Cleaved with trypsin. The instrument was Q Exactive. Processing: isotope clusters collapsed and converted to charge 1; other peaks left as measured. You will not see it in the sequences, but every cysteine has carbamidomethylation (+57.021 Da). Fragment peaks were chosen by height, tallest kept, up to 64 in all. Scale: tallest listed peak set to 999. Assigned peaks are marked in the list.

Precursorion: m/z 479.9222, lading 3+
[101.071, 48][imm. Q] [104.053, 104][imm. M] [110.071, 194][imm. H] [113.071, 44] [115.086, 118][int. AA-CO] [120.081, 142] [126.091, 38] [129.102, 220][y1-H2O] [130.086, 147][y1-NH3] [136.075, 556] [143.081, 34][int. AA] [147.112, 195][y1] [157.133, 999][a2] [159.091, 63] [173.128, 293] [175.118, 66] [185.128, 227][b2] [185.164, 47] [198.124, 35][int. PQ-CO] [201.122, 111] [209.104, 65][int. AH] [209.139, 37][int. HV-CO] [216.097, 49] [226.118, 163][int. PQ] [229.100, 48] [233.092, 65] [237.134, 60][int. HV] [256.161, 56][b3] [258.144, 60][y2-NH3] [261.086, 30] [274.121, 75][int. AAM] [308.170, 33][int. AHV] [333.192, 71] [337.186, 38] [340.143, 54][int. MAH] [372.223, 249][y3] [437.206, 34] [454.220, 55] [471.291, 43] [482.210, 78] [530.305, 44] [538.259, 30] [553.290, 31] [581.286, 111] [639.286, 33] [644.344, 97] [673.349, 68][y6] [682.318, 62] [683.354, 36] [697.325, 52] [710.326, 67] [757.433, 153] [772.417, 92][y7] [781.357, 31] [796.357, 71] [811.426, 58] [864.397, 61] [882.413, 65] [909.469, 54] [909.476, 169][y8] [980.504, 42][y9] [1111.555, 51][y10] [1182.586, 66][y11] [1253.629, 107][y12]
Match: AIAAMAHVEATPQK
Chance of being right: 0.99
PTMs: none; Error: +0.1 ppm; Intensity explained: 56%; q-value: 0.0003; Observed mass: 1436.745 Da; Order not shown by the fragments: A1-I2, E9-T11, P12-Q13